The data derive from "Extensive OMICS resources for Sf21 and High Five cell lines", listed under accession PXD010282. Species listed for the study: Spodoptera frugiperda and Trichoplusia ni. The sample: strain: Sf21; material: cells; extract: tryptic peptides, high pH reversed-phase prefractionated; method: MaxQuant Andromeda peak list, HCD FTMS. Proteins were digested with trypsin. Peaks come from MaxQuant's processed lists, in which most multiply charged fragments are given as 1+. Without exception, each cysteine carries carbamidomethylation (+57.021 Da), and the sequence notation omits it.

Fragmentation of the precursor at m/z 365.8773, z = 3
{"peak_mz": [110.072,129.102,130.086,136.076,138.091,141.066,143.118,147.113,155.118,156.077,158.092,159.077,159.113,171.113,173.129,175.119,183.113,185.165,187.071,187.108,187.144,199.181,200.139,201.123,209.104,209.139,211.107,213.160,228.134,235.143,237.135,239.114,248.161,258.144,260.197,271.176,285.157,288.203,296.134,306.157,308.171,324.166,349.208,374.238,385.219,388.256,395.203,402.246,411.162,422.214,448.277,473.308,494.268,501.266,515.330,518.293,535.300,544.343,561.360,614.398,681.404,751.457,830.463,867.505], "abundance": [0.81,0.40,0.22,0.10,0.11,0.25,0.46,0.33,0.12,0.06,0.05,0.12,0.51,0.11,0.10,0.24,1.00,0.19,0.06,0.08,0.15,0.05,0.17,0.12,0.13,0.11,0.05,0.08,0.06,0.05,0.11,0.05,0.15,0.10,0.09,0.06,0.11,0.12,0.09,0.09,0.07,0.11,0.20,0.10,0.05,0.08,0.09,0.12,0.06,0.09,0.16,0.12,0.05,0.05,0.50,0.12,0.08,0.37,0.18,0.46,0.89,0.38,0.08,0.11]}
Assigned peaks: 110.072 -> immonium H, 129.102 -> y1-H2O, 130.086 -> y1-NH3, 147.113 -> y1, 201.123 -> a2, 211.107 -> b2-H2O, 260.197 -> y2, 285.157 -> internal AVN, 306.157 -> internal SVH-H2O, 308.171 -> internal VHA, 324.166 -> internal SVH, 374.238 -> y3, 395.203 -> internal SVHA, 422.214 -> internal HAVN, 473.308 -> y4, 544.343 -> y5, 681.404 -> y6, 867.505 -> y8
Proposed sequence: EVSVHAVNLK - secure, 99%
Modified residues: none; Elemental formula: C48H82N14O15; Calculated mass: 1094.6084 Da; Matched intensity: 35%; Bonds covered: 7 of 9; Precursor neutral mass: 1094.610 Da; Order taken from the database: E1-V2, S3-V4